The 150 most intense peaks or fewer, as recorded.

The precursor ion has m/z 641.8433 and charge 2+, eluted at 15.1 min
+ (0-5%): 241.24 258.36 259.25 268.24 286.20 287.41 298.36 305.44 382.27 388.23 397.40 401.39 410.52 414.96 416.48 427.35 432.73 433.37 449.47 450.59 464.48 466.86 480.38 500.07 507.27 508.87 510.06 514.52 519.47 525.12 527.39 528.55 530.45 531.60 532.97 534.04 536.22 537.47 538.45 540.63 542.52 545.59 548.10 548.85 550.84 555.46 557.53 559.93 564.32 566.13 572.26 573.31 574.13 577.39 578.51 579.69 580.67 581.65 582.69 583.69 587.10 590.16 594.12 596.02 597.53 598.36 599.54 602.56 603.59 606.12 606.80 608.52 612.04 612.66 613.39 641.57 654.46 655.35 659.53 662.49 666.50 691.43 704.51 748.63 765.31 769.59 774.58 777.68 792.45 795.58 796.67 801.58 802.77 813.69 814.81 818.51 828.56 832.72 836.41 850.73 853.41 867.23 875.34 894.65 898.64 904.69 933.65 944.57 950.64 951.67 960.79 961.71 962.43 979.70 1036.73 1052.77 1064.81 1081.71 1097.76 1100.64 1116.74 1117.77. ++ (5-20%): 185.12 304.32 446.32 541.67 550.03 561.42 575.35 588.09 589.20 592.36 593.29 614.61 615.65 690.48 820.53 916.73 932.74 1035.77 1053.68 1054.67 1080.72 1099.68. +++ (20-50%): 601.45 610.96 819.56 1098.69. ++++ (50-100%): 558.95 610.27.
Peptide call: HR[+10.0083]EQEELR[+10.0083]R[+10.0083] 0.99
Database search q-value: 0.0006; Source protein: Paraspeckle component 1 (Pspc1, Q8R326); Location: 365-373; Observed mass: 1281.672 Da; Order taken from the database: H1-R2
Fragment assignments: b8 (1098.69), b6 (819.56), b8++ (550.03), b8 iso1 (1099.68), b5 (690.48), y1 (185.12), b6 iso1 (820.53), b7 (932.74), b4 (561.42), b2 (304.32), b8-H2O (1080.72), b5 iso1 (691.43), y7-H2O (961.71), y3 (464.48), y7 (979.70), b2-H2O (286.20), b7 iso1 (933.65), b3 (433.37), y6 (850.73)

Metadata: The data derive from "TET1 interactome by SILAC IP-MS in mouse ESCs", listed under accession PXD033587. The sample material stems from Mus musculus. Conditions of this sample: material: embryonic stem cells; silac mix: empty vector IP (light) vs Tet1 FLAG IP (heavy). Digestion enzyme: trypsin. Run on LTQ Orbitrap Velos, fragmented with CID. Fragments were measured at unit resolution, so match them within 0.5 m/z.